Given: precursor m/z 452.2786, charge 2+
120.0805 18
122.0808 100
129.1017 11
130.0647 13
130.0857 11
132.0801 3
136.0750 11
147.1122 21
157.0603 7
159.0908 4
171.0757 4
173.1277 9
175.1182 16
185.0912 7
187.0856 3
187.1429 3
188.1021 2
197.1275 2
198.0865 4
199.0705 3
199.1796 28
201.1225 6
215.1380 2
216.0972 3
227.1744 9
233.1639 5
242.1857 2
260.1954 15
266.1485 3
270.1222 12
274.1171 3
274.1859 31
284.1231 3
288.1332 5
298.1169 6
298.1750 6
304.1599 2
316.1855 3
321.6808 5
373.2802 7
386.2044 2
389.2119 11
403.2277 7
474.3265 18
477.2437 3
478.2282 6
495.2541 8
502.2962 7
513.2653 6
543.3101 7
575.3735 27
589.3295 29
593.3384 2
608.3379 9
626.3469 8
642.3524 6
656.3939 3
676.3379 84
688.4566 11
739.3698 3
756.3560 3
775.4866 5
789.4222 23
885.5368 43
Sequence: QSLTTLLK
Assignment confidence: secure
Could also be: none found
Modified residues: none
Chemical formula: C40H74N10O13
Theoretical neutral mass: 902.5437 Da
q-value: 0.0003
Measured neutral mass: 902.543 Da
Peaks accounted for: 129.10 [y1-H2O], 130.09 [y1-NH3], 147.11 [y1], 188.10 [a2], 198.09 [b2-H2O], 199.07 [b2-NH3], 216.10 [b2], 242.19 [y2-H2O], 260.20 [y2], 373.28 [y3], 474.33 [y4], 513.27 [b5-H2O], 575.37 [y5], 626.35 [b6-H2O], 688.46 [y6], 775.49 [y7]

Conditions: Taxonomy: Arabidopsis thaliana. Soluble leaf proteins immunoprecipitated with anti-YFP µMACS beads; TCA precipitation, microwave trypsin digestion, optional Phoenix cleanup; nanoAcquity C18 90-min gradient, Q Exactive DDA top12 HCD; MaxQuant. Sample conditions: strain: Col-0; extract: anti-YFP co-immunoprecipitate. Enzyme: trypsin. Note that the instrument was Q Exactive. Fragments with a clear isotope pattern were recalculated as singly charged ions.